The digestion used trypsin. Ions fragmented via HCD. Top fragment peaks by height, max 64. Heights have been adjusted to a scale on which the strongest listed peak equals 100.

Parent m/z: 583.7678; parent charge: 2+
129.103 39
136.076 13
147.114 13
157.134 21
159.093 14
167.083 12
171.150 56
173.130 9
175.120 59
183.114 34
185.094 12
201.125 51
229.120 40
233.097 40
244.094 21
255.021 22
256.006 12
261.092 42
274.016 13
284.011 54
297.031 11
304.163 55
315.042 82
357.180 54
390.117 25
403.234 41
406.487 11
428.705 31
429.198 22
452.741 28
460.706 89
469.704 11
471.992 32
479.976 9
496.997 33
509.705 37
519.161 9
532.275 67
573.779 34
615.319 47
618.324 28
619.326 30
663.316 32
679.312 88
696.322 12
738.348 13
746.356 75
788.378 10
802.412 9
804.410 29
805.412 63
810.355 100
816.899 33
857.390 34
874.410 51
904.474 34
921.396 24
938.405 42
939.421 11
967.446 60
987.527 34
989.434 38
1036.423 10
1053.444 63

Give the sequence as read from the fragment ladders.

Precursor m/z 583.7678 at 2+ works out to 1165.521 Da neutral mass.

y ladder as read from the C-terminus, with water plus a proton (19.018) as the base:
y1 175.120: +156.102 = R
y2 304.163: +129.043 = E
y3 403.234: +99.071 = V
y4 532.275: +129.041 = E
y5 679.312: +147.037 = M(+15.99)
y6 810.355: +131.043 = M
y7 938.405: +128.050 = Q
y8 1053.444: +115.039 = D
From the last y ion to the whole peptide (MH+): 113.08 = L/I

b ladder from the N-terminus, baseline proton = 1.007:
b2 229.120: +228.113 = maybe D + L/I, or E + V, or M + P; order not shown
b3 357.180: +128.060 = Q

Spectrum assigned to LDQMM[Oxidation]EVER (calc. 1165.511 Da). The mass differences alone cannot distinguish L from I.

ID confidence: 85%
Runners-up: LDQM[Oxidation]MEVER, probability 15%
Peak identities for the first candidate: 175.120 (y1) | 201.125 (a2) | 229.120 (b2) | 304.163 (y2) | 357.180 (b3) | 403.234 (y3) | 460.706 (y7-H2O²⁺) | 469.704 (y7²⁺) | 532.275 (y4) | 679.312 (y5) | 746.356 (y6-CH4SO) | 810.355 (y6) | 874.410 (y7-CH4SO) | 921.396 (y7-NH3) | 938.405 (y7) | 1036.423 (y8-NH3) | 1053.444 (y8)